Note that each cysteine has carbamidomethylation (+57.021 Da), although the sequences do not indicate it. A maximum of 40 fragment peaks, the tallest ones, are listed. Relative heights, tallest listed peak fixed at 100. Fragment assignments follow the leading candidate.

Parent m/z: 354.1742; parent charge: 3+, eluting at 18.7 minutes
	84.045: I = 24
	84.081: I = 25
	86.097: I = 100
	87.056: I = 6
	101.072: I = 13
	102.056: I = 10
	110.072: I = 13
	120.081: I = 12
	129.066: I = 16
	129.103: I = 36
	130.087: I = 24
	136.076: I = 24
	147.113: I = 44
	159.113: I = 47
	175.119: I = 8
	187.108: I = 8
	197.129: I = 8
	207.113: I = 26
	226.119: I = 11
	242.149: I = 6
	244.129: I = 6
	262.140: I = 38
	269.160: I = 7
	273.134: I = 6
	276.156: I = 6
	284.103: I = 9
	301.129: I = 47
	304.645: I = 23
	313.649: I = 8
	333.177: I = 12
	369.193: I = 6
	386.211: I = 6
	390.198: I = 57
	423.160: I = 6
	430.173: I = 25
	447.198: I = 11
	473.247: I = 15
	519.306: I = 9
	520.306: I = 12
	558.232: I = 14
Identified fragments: L/I immonium 86.10, y4 390.20, b2 301.13, y1 147.11, y2 262.14, y1-H2O 129.10, K-NH3 immonium 84.08, b3 430.17, E-H2O immonium 84.05, Y immonium 136.08, y1-NH3 130.09, internal-GA 129.07, b4 558.23, Q immonium 101.07, H immonium 110.07, y3 333.18, E immonium 102.06, internal-QL 242.15, y2-H2O 244.13, a2 273.13
Putative peptide: YHEQLGADK
Estimated probability: 99%
PTMs: none; Theoretical neutral mass: 1059.4985 Da; Explained intensity: 69%; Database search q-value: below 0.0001; Source protein: Probable clathrin heavy chain 1 (chc-1, P34574); Residues: 691-699; Protein's organism: Caenorhabditis elegans; Residues whose order the peaks leave open: Y1-H2

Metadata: The study's record names Caenorhabditis elegans and Homo sapiens. Digested with trypsin. The spectra come from Q Exactive HF, and fragmentation was by HCD.